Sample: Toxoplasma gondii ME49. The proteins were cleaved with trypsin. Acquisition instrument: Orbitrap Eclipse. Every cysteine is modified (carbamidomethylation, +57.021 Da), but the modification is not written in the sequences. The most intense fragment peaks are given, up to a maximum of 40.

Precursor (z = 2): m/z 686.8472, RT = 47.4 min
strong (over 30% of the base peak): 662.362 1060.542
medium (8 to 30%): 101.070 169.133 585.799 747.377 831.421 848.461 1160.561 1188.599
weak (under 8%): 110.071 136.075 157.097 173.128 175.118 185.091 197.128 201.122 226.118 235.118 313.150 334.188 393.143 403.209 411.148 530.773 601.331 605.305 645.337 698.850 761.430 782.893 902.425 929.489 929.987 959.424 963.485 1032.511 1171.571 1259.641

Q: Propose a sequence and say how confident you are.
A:
1. SPQPDSVPYNLR [99%]

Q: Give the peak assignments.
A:
ion	m/z
immonium Q	101.070
immonium Y	136.075
a2	157.097
internal-VP-CO	169.133
y1	175.118
b2	185.091
internal-VP	197.128
internal-PQ	226.118
b3	313.150
y9++	530.773
y10-H2O++	585.799
y5-NH3	645.337
y5	662.362
y6	761.430
y7	848.461
y8	963.485
y9	1060.542
y10-NH3	1171.571
y10	1188.599

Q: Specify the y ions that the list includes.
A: y1, y5, y6, y7, y8, y9 and y10.